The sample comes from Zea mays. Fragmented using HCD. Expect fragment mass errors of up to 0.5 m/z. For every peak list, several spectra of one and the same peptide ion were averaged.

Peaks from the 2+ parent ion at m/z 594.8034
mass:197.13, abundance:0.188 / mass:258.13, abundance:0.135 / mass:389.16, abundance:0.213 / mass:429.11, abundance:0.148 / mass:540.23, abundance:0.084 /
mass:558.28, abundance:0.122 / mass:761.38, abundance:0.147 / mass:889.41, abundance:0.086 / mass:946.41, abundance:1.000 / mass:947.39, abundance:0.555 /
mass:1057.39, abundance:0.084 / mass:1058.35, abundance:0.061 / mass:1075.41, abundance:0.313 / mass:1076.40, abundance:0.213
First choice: LEGELEELEK [confident, 99%]
Modified residues: none | Chemical formula: C51H85N11O21 | Theoretical neutral mass: 1187.5921 Da | Order not shown by the fragments: L5-E7, L8-K10
Assignments: 389.16: y_3; 889.41: y_7; 946.41: y_8; 1075.41: y_9; 429.11: b_4; 258.13: y_2-H2O; 1057.39: y_9-H2O; 947.39: y_8 isotope; 1076.40: y_9 isotope